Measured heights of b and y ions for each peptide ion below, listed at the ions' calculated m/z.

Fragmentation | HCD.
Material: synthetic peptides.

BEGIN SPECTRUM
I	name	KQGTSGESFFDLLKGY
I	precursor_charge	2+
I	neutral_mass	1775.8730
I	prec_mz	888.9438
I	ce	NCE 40
1297.606	7 "b12"
1184.522	48 "b11"
1069.495	7 "b10"
922.427	30 "b9"
775.358	22 "b8"
688.326	19 "b7"
502.262	7 "b5"
480.282	11 "y4"
367.198	100 "y3"
314.182	7 "b3"
257.161	15 "b2"
239.103	4 "y2"
182.081	15 "y1"
END SPECTRUM

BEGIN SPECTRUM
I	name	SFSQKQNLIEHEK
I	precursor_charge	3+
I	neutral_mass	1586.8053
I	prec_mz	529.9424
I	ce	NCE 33
1138.621	4 "y9"
1010.527	5 "y8"
933.479	2 "b8"
882.468	6 "y7"
820.395	5 "b7"
768.425	4 "y6"
750.894	2 "y12++"
706.352	2 "b6"
677.360	36 "y11++"
655.341	20 "y5"
633.844	2 "y10++"
578.293	1 "b5"
569.814	12 "y9++"
542.257	16 "y4"
467.243	2 "b8++"
413.214	12 "y3"
410.701	2 "b7++"
328.174	2 "y5++"
322.140	1 "b3"
276.155	5 "y2"
235.108	15 "b2"
207.111	100 "y3++"
147.113	3 "y1"
END SPECTRUM

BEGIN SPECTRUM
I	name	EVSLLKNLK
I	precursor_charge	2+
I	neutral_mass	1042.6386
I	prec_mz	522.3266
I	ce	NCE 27
897.540	8 "b8"
815.535	100 "y7"
728.503	17 "y6"
615.419	33 "y5"
542.318	2 "b5"
502.335	25 "y4"
457.805	23 "y8++"
429.234	3 "b4"
408.271	63 "y7++"
374.240	11 "y3"
364.755	6 "y6++"
316.150	7 "b3"
260.197	3 "y2"
229.118	23 "b2"
147.113	13 "y1"
END SPECTRUM